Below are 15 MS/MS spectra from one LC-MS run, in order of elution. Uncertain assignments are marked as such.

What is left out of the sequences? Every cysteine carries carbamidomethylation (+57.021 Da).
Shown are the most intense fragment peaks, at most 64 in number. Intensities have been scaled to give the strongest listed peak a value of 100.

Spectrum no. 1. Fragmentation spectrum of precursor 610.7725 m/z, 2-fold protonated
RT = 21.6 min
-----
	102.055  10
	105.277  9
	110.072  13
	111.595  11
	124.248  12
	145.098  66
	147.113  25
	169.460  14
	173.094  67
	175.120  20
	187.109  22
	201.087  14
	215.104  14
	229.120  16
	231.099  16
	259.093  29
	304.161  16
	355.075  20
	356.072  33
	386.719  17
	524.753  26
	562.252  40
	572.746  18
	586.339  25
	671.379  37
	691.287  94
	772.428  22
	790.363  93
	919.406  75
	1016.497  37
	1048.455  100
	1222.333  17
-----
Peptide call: TAEEVEEEER
Assignment confidence: high, 99%
Runners-up: -
Explained intensity: 64%; Protein match: Ribosome biogenesis protein BRX1 homolog (BRIX1, Q8TDN6); Protein's organism: Homo sapiens; Specificity: one end was not made by the enzyme; Order taken from the database: T1-A2
Peak assignments: 1048.455: y8+, 691.287: y5+, 790.363: y6+, 919.406: y7+, 173.094: b2+, 145.098: a2+, 562.252: y4+, 259.093: int. EE, 175.120: y1+, 231.099: int. EE-CO, 229.120: int. EV, 304.161: y2+, 201.087: int. AE, 102.055: imm(E)

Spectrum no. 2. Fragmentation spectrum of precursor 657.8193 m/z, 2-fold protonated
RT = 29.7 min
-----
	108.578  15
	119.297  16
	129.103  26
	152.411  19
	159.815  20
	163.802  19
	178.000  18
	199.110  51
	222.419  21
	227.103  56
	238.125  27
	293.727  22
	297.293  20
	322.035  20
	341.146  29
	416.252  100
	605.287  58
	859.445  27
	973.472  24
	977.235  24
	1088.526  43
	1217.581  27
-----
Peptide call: PENDNSELPTAK
Assignment confidence: fairly high, 90%
Runners-up: -
Explained intensity: 49%; Protein match: Ubiquitin carboxyl-terminal hydrolase 7 (USP7, Q93009); Protein's organism: Homo sapiens; Specificity: one end was not made by the enzyme; Order taken from the database: P1-E2, N5-L8, P9-K12
Peak assignments: 416.252: y4+, 227.103: b2+, 199.110: a2+, 1088.526: y10+, 341.146: b3+, 859.445: y8+, 129.103: y1-H2O+

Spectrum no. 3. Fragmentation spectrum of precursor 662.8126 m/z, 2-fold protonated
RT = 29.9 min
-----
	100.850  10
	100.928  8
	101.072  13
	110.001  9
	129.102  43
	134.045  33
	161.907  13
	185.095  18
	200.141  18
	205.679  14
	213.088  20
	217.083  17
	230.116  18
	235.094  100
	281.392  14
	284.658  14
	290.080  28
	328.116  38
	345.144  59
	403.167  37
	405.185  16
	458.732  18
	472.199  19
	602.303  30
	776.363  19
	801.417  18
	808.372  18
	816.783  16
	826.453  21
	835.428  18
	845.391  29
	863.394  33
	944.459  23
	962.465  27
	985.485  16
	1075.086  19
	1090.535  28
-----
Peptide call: AKCELSSSVQTD
Assignment confidence: high, 99%
Runners-up: -
Explained intensity: 57%; Protein match: Stress-70 protein, mitochondrial (HSPA9, P38646); Protein's organism: Homo sapiens; Specificity: one end was not made by the enzyme; Order taken from the database: A1-K2, C3-L5
Peak assignments: 235.094: y2+, 345.144: y3-H2O+, 403.167: int. CEL, 863.394: b8+, 134.045: y1+, 602.303: b5+, 845.391: b8-H2O+, 290.080: int. CE, 1090.535: b10+, 962.465: b9+, 944.459: b9-H2O+, 776.363: b7+, 230.116: int. QT, 200.141: b2+, 217.083: y2-H2O+, 101.072: imm(Q)

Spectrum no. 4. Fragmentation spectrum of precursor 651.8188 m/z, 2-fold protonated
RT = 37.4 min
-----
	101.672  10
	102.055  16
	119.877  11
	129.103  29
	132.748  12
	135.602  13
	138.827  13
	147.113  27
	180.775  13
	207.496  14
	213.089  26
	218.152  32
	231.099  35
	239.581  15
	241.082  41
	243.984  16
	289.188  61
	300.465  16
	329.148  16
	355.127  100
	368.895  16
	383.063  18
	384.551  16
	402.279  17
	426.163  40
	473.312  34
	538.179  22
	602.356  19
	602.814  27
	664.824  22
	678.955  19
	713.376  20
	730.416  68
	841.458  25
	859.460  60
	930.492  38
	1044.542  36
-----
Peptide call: EENAEQQ[Deamidated]ALAAK
Assignment confidence: fairly high, 90%
Runners-up: EENAEQ[Deamidated]QALAAK (very low, 5%)
These differ only in where the modification sits.
Explained intensity: 66%; Protein match: Structural maintenance of chromosomes protein 3 (SMC3, Q9UQE7); Protein's organism: Homo sapiens; Order taken from the database: none
Peak assignments (top candidate): 355.127: b3-H2O+, 730.416: y7+, 289.188: y3+, 859.460: y8+, 241.082: b2-H2O+, 426.163: b4-H2O+, 930.492: y9+, 1044.542: y10+, 231.099: a2+, 473.312: y5+, 218.152: y2+, 129.103: y1-H2O+, 147.113: y1+, 602.356: y6+, 402.279: y4+, 329.148: int. AEQ, 102.055: a1+

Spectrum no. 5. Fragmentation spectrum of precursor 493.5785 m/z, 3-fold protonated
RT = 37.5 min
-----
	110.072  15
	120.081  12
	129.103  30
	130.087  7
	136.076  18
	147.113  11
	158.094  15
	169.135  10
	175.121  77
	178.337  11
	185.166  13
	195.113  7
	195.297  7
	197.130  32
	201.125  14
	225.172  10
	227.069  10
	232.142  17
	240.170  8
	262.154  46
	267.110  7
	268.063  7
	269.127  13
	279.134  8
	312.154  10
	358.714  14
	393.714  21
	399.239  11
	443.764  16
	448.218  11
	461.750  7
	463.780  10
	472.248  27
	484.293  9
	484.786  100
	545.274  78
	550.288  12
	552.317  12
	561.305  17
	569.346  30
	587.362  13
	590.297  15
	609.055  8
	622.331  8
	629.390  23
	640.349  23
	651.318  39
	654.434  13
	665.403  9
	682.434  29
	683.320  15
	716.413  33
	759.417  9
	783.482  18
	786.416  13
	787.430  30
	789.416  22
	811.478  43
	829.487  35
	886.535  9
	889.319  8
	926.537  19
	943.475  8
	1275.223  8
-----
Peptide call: LSN[Deamidated]RPAFM[Oxidation]PSEGR
Assignment confidence: high, 98%
Runners-up: -
Explained intensity: 31%; Protein match: Alpha-actinin-1 (ACTN1, P12814); Protein's organism: Homo sapiens; Order taken from the database: N3-R4, P5-A6, S10-E11
Peak assignments: 545.274: y5+, 175.121: y1+, 651.318: y12-CH4SO++, 787.430: b7+, 472.248: b4+, 640.349: b6+, 232.142: y2+, 683.320: y12++, 158.094: y1-NH3+, 201.125: b2+, 120.081: imm(F), 448.218: y4+, 759.417: a7+, 622.331: b6-H2O+, 943.475: y9-CH4SO+

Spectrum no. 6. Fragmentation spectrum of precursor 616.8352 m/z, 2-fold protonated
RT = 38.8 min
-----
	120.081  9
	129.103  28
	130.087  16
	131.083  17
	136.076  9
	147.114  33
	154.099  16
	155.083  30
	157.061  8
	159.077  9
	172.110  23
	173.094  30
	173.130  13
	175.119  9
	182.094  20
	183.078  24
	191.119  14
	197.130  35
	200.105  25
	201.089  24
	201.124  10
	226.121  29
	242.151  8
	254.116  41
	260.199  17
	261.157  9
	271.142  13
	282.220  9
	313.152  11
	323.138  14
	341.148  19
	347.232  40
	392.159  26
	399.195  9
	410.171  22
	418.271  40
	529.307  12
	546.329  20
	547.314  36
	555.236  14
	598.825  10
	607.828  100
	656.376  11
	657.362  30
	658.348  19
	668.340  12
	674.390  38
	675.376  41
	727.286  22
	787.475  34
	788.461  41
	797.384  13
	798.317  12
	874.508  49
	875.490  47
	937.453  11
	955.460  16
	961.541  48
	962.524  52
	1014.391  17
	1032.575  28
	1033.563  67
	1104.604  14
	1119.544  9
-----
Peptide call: QAASSLQQ[Deamidated]ASLK
Assignment confidence: fairly high, 90%
Runners-up: QAASSLQ[Deamidated]QASLK (very low, 5%)
These differ only in where the modification sits.
Explained intensity: 62%; Protein match: Stress-70 protein, mitochondrial (HSPA9, P38646); Protein's organism: Homo sapiens; Order taken from the database: none
Peak assignments (top candidate): 607.828: precursor-H2O++, 1033.563: y10+, 962.524: y9+, 875.490: y8+, 675.376: y6+, 788.461: y7+, 254.116: b3-NH3+, 418.271: y4+, 347.232: y3+, 547.314: y5+, 147.114: y1+, 657.362: y6-H2O+, 173.094: int. Q[Deamidated]A-CO, 129.103: y1-H2O+, 200.105: b2+, 183.078: b2-NH3+, 201.089: int. Q[Deamidated]A, 172.110: a2+, 182.094: b2-H2O+, 658.348: y6-NH3+, 341.148: b4-NH3+, 260.199: y2+, 131.083: int. AS-CO, 130.087: y1-NH3+, 955.460: b10-H2O+, 1104.604: y11+, 797.384: b8-H2O+, 173.130: int. SL-CO, 271.142: b3+, 529.307: y5-H2O+, 668.340: b7-H2O+, 201.124: int. SL, 159.077: int. AS, 242.151: int. LQ

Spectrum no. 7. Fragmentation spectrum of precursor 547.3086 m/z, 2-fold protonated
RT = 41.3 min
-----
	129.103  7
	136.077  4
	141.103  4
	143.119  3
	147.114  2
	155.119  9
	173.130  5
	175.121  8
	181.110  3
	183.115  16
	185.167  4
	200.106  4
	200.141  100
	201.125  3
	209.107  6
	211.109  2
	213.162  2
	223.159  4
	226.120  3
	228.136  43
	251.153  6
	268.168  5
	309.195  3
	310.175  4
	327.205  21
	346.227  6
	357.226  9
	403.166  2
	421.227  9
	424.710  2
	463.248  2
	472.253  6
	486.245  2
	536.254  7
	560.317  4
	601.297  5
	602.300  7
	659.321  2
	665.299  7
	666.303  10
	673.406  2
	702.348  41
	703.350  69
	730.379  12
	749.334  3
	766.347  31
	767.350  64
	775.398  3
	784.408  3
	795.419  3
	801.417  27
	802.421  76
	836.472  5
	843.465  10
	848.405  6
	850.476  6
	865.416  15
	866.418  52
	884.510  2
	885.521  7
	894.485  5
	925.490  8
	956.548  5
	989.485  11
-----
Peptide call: HLLPVETQ[Deamidated]R
Assignment confidence: low, 45%
Runners-up: -
Peak assignments: 730.379: y6+, 843.465: y7+, 175.121: y1+, 251.153: b2+, 346.227: b3-H2O+, 956.548: y8+, 223.159: a2+

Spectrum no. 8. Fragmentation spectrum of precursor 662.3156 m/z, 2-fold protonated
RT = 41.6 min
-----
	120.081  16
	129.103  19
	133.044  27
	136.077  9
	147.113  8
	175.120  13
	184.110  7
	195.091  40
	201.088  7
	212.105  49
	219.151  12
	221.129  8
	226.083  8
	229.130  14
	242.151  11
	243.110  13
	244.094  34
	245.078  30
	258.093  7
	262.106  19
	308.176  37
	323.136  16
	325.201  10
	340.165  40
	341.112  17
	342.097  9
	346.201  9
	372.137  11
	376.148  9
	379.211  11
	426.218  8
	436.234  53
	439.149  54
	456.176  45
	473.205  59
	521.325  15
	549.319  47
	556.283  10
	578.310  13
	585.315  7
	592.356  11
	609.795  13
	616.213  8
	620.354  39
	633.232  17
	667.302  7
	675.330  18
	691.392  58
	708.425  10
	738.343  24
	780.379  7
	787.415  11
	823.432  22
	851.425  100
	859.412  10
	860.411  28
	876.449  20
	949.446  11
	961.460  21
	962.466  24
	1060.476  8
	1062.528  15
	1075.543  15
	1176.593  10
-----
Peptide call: GHLQIAACPNQD
Assignment confidence: high, 99%
Runners-up: -
Explained intensity: 63%; Protein match: Superoxide dismutase [Mn], mitochondrial (SOD2, P04179); Protein's organism: Homo sapiens; Specificity: one end was not made by the enzyme; Order taken from the database: G1-H2, Q11-D12
Peak assignments: 851.425: b8+, 473.205: y4+, 691.392: b7+, 436.234: b4+, 212.105: int. PN, 549.319: b5+, 456.176: y4-NH3+, 340.165: int. PNQ, 195.091: b2+, 620.354: b6+, 308.176: b3+, 244.094: y2-H2O+, 245.078: y2-NH3+, 133.044: imm(C(cam)), 823.432: a8+, 262.106: y2+, 633.232: y5+, 521.325: a5+, 1062.528: b10+, 243.110: int. NQ, 379.211: int. HLQ, 242.151: int. LQ, 372.137: int. CPN, 376.148: y3+, 346.201: b7++, 616.213: y5-NH3+, 426.218: b8++, 258.093: int. CP, 184.110: int. PN-CO

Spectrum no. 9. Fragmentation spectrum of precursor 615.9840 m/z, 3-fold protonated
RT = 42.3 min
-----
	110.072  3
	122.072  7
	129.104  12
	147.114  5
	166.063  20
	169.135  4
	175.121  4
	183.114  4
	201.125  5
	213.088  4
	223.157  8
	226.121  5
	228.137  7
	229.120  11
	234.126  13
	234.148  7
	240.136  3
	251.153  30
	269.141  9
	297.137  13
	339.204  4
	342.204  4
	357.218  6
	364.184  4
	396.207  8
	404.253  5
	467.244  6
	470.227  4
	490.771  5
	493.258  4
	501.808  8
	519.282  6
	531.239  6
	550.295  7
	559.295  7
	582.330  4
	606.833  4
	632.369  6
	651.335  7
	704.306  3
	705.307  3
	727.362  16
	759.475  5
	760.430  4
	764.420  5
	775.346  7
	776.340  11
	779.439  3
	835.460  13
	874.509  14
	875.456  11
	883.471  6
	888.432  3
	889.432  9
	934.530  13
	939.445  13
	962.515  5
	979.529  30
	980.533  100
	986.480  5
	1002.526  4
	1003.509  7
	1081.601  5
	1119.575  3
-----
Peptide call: DKLPQPVQ[Deamidated]PDPVSHCK
Assignment confidence: low, 45%
Runners-up: DKLPQ[Deamidated]PVQPDPVSHCK (very low, 15%); DKLPQPVQPDPVSHCK at M+1 (very low, 10%)
Peak assignments (top candidate): 727.362: y6+, 939.445: y8+, 129.104: y1-H2O+, 531.239: y4+, 357.218: b3+, 226.121: b2-H2O+, 147.114: y1+, 364.184: y6++, 339.204: b3-H2O+, 582.330: b5+, 470.227: y8++, 110.072: imm(H), 1119.575: b10+

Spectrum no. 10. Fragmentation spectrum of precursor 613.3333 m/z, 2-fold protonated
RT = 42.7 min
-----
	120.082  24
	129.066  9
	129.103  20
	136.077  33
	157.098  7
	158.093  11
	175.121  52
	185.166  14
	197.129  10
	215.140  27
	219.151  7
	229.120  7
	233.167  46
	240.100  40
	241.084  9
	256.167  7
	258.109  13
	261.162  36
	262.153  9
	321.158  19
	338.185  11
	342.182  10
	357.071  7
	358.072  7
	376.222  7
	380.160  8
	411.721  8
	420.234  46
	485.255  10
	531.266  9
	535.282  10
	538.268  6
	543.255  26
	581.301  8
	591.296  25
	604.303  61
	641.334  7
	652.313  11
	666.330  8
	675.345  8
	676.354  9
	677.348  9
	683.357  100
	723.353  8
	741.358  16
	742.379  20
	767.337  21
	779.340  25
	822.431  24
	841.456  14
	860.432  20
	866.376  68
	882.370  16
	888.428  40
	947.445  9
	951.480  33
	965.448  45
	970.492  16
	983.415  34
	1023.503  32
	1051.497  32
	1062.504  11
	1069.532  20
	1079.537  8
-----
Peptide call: GVVEVTHDLQ[Deamidated]K
Assignment confidence: low, 45%
Runners-up: -
Peak assignments: 742.379: y6+, 129.103: a2+, 970.492: y8+, 841.456: y7+, 1062.504: b10-NH3+, 535.282: y9++, 531.266: b10-H2O++, 1079.537: b10+, 256.167: b3+, 157.098: b2+, 641.334: y5+

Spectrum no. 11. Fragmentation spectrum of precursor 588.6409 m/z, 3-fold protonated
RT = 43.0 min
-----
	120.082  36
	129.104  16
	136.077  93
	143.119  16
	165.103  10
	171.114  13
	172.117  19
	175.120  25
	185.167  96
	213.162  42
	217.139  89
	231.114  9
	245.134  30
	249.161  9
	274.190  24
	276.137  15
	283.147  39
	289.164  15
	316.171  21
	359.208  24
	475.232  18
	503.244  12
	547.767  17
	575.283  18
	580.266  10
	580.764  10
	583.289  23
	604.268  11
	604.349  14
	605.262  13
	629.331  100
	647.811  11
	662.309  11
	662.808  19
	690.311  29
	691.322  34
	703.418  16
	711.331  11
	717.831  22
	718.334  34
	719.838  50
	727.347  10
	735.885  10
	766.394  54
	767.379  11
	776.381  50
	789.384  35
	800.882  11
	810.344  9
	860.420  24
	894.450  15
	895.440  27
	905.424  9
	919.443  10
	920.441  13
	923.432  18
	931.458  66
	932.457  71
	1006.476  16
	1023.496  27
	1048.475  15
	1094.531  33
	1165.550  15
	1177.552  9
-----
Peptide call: VILGSEAAQQ[Deamidated]HPEEVR
Assignment confidence: low, 60%
Runners-up: VILGSEAAQ[Deamidated]QHPEEVR (low, 40%)
These differ only in where the modification sits.
Protein match: Dipeptidyl peptidase 3 (DPP3, Q9NY33); Protein's organism: Homo sapiens
Peak assignments (top candidate): 629.331: y5+, 185.167: a2+, 766.394: y6+, 776.381: y14++, 719.838: y13++, 213.162: b2+, 691.322: y12++, 1094.531: y9+, 895.440: y7+, 1023.496: y8+, 175.120: y1+, 274.190: y2+, 583.289: y10++, 547.767: y9++, 143.119: int. LG-CO, 1006.476: y8-NH3+, 171.114: int. LG, 503.244: y8-H2O++, 647.811: y11++, 711.331: y13-NH3++, 767.379: y14-H2O++

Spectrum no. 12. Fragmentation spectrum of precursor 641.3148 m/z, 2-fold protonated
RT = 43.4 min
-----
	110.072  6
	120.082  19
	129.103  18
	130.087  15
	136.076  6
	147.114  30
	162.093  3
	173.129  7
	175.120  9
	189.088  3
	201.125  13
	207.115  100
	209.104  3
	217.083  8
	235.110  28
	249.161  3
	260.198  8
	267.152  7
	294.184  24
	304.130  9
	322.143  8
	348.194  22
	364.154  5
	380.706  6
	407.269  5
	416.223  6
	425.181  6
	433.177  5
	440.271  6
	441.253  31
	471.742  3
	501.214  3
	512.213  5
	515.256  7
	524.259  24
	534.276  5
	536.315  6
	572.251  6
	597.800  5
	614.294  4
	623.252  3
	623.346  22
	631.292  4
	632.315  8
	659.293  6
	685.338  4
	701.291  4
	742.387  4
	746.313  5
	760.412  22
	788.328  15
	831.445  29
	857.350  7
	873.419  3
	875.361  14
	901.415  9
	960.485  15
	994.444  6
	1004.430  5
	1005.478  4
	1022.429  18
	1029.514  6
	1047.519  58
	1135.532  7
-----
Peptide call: SFSEAHSEFLK
Assignment confidence: high, 99%
Runners-up: -
Explained intensity: 71%; Protein match: Protein disulfide-isomerase A3 (PDIA3, P30101); Protein's organism: Homo sapiens; Specificity: one end was not made by the enzyme; Order taken from the database: none
Peak assignments: 207.115: a2+, 1047.519: y9+, 147.114: y1+, 831.445: y7+, 235.110: b2+, 524.259: y9++, 760.412: y6+, 623.346: y5+, 120.082: imm(F), 1022.429: b9+, 129.103: y1-H2O+, 130.087: y1-NH3+, 960.485: y8+, 875.361: b8+, 304.130: b3-H2O+, 322.143: b3+, 632.315: precursor-H2O++, 260.198: y2+, 217.083: int. SE, 857.350: b8-H2O+, 515.256: y9-H2O++, 425.181: int. SEAH, 416.223: y7++, 110.072: imm(H), 380.706: y6++, 536.315: y4+, 1029.514: y9-H2O+, 597.800: y10++, 407.269: y3+, 364.154: int. FSE, 433.177: b4-H2O+, 746.313: b7+, 742.387: y6-H2O+, 501.214: int. HSEF, 471.742: y8-H2O++, 189.088: int. SE-CO, 209.104: int. AH

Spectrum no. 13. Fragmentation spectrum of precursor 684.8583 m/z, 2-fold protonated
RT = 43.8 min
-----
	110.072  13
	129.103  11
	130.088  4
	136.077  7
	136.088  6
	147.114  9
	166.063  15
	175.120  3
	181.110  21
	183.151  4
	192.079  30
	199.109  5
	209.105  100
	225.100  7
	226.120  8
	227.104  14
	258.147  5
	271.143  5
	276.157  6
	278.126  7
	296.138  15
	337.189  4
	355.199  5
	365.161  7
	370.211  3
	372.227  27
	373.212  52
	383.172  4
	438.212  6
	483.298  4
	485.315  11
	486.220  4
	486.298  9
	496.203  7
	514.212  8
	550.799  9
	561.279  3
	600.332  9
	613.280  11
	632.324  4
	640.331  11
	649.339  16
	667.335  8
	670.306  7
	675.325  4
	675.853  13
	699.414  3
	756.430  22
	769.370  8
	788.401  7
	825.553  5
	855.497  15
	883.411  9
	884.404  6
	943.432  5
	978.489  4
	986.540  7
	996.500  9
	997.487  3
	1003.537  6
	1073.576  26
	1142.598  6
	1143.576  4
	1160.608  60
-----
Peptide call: AHSSMVGVNLPQ[Deamidated]K
Assignment confidence: high, 99%
Runners-up: -
Explained intensity: 75%; Protein match: Phosphoglycerate kinase 1 (PGK1, P00558); Protein's organism: Homo sapiens; Order taken from the database: none
Peak assignments: 209.105: b2+, 1160.608: y11+, 373.212: y3+, 1073.576: y10+, 756.430: y7+, 181.110: a2+, 649.339: y12++, 855.497: y8+, 296.138: b3+, 227.104: int. PQ[Deamidated], 110.072: imm(H), 675.853: precursor-H2O++, 640.331: y12-H2O++, 129.103: y1-H2O+, 613.280: b6+, 883.411: b9+, 996.500: b10+, 147.114: y1+, 486.298: y4+, 600.332: y5+, 769.370: b8+, 514.212: b5+, 986.540: y9+, 670.306: b7+, 225.100: int. HS, 278.126: b3-H2O+, 496.203: b5-H2O+, 365.161: b4-H2O+, 1142.598: y11-H2O+, 276.157: y2+, 271.143: int. GVN, 258.147: y2-H2O+, 199.109: int. PQ[Deamidated]-CO, 355.199: y3-H2O+, 978.489: b10-H2O+, 383.172: b4+, 1143.576: y11-NH3+, 130.088: y1-NH3+, 486.220: a5+, 370.211: y7-NH3++, 699.414: y6+

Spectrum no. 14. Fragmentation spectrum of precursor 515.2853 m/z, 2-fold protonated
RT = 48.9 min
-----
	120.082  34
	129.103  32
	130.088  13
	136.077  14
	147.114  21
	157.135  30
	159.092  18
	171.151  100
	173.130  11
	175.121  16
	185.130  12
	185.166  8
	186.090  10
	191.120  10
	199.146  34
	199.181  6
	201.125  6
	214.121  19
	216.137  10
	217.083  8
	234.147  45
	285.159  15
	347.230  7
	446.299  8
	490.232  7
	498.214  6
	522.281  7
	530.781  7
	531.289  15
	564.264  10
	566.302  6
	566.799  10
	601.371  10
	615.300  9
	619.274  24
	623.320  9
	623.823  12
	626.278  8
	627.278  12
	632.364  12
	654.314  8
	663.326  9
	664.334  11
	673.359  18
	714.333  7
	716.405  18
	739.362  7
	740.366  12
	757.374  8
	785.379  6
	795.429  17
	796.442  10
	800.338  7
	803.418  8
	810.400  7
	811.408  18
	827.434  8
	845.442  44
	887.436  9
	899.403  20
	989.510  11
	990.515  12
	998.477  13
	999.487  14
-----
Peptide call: AIEN[Deamidated]ELLAR
Assignment confidence: medium, 75%
Runners-up: -
Peak assignments: 845.442: y7+, 157.135: a2+, 716.405: y6+, 175.121: y1+, 185.130: b2+, 601.371: y5+, 827.434: y7-H2O+

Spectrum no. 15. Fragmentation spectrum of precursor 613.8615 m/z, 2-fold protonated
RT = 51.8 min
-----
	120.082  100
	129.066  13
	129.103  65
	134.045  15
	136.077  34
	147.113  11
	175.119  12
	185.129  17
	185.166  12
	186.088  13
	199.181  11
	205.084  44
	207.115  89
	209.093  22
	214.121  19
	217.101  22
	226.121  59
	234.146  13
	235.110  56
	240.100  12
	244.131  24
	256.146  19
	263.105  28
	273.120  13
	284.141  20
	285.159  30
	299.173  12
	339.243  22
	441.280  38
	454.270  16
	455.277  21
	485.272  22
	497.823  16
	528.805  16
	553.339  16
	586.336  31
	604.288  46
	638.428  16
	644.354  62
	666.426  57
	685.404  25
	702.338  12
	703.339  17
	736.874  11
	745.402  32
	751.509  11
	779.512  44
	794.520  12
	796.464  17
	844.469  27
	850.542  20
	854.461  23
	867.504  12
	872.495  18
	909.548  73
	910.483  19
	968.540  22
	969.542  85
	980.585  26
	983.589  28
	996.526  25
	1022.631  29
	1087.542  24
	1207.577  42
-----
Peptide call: DKPLKDVIIAD
Assignment confidence: high, 99%
Runners-up: -
Explained intensity: 18%; Protein match: Peptidyl-prolyl cis-trans isomerase B (PPIB, P23284); Protein's organism: Homo sapiens; Specificity: one end was not made by the enzyme; Order taken from the database: D1-K2, P3-L4, K5-V7
Peak assignments: 909.548: b8+, 226.121: b2-H2O+, 205.084: y2+, 1022.631: b9+, 983.589: y9+, 244.131: b2+, 455.277: b8++, 796.464: b7+, 454.270: b4+, 134.045: y1+

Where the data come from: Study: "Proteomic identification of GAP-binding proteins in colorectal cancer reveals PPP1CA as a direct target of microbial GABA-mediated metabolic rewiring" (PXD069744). The material is from Homo sapiens. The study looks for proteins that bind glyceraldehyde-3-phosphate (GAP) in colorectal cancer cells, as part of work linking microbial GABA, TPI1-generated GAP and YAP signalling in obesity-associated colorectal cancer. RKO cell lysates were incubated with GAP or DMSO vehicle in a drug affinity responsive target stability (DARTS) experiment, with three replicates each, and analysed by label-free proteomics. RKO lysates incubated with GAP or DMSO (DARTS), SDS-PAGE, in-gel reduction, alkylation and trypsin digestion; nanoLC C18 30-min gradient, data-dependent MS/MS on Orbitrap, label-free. Sample conditions: strain: RKO; material: cell lysate; health: colorectal cancer; treatment: glyceraldehyde 3-phosphate. Proteins were cut into peptides with trypsin. The mass spectrometer used was Orbitrap Fusion Lumos, with HCD as the fragmentation method.